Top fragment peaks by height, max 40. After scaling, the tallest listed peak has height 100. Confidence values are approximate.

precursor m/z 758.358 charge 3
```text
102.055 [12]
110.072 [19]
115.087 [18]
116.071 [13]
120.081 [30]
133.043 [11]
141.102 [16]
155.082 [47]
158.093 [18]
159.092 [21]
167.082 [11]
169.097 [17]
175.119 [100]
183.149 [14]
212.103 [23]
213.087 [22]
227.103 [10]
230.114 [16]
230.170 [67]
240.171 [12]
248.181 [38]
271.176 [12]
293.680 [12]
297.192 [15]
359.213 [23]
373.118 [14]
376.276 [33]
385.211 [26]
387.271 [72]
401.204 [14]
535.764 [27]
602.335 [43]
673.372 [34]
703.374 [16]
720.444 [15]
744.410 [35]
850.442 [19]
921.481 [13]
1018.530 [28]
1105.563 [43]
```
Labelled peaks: y1 175.12, y3 387.27, y6 703.37, y7 850.44, y8 921.48, y9 1018.53, y10 1105.56, b1 359.21, b3++ 293.68, y1-NH3 158.09, y2-NH3 271.18, b5-H3PO4++ 385.21, b7-H3PO4++ 535.76, internal PA-CO 141.10, internal PA 169.10, immonium E 102.06, immonium F 120.08, immonium W 159.09, whole tag 230.17
First choice: [TMT6plex]-EARNS[Phospho]WDSPAFSNDVIR
Chance of being right: 99%
Not ruled out: n/a
Elemental formula: C92[13C]4H147N27[15N]O34P; Matched intensity: 56%; Cleavages seen: 9 of 16; Protein's organism: Homo sapiens; Precursor neutral mass: 2272.052 Da; Order not fixed by the main ion series: A2-R3, N4-D7, S12-D14, V15-I16

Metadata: Biological source: Homo sapiens. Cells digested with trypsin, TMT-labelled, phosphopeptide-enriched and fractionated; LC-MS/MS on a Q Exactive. Conditions of this sample: strain: MCF-7; material: cells; mixed conditions: estrogen; estrogen plus rapamycin. Acquired on Q Exactive.